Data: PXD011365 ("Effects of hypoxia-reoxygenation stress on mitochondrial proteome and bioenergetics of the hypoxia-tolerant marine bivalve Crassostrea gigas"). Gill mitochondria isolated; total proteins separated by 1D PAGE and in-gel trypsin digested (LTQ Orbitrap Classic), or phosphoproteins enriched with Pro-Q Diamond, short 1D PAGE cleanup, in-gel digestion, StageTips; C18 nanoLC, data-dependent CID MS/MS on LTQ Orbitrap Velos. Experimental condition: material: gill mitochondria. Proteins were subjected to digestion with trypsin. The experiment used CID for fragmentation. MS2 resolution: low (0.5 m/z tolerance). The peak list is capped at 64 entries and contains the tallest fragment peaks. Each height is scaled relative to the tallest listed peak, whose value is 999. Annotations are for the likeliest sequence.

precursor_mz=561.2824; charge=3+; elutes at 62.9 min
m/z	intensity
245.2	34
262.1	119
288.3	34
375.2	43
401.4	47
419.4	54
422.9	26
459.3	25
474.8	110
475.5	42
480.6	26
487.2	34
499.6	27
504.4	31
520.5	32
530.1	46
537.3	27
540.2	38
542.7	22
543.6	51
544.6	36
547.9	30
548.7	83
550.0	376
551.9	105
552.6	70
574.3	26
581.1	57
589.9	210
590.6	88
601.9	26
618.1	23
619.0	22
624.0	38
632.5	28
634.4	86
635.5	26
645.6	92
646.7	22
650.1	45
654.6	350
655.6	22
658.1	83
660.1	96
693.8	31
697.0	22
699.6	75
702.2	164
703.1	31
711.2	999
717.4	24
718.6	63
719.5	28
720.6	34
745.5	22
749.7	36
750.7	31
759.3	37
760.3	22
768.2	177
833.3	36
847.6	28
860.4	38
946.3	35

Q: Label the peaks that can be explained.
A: b2 at 262.1, b3 at 375.2, y3 at 419.4, y7^2+ at 474.8, b4 at 504.4, y4 at 520.5, y9^2+ at 589.9, y5 at 634.4, y5 iso1 at 635.5, y10-H2O^2+ at 645.6, y10^2+ at 654.6, y11-H2O^2+ or y11-NH3^2+ at 702.2, y11^2+ at 711.2, y12^2+ at 768.2

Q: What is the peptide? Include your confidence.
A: FNLETEWKNTFPR (99%)

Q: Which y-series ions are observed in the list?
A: y3, y4, y5, y7, y9, y10, y11 and y12.

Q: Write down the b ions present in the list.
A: b2, b3 and b4.